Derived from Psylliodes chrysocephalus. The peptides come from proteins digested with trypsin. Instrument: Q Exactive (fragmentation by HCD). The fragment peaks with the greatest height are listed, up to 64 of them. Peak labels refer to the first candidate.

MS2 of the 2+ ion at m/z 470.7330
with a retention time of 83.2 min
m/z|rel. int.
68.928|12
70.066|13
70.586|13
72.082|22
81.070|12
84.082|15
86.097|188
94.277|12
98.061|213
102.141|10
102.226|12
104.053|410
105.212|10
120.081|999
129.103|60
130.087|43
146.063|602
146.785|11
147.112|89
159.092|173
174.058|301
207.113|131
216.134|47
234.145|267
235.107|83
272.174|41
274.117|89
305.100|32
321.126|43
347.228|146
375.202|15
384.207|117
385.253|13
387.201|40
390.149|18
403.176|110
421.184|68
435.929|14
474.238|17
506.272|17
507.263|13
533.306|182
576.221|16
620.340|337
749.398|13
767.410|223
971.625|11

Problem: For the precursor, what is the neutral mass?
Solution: 939.451 Da, where the mass equals 2 times (m/z − 1.00728).

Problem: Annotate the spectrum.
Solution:
120.081 immonium F
146.063 a1
104.053 immonium M
620.340 y5
174.058 b1
234.145 y2
767.410 y6
86.097 immonium L/I
533.306 y4
159.092 immonium W
347.228 y3
207.113 internal FS-28
384.207 y6^2
403.176 internal FSW-18
147.112 y1
274.117 internal SW
235.107 internal FS
421.184 internal FSW
129.103 y1-18
216.134 y2-18
130.087 y1-17
321.126 b2
387.201 internal SWL
390.149 b3-18
375.202 y6-18^2
84.082 immonium K-17
749.398 y6-18

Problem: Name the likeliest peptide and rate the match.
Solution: (ac)-MFSWLSK
Match probability: 99%

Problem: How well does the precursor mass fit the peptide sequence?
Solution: Calculated m/z: 470.7335; error: -1.0 ppm.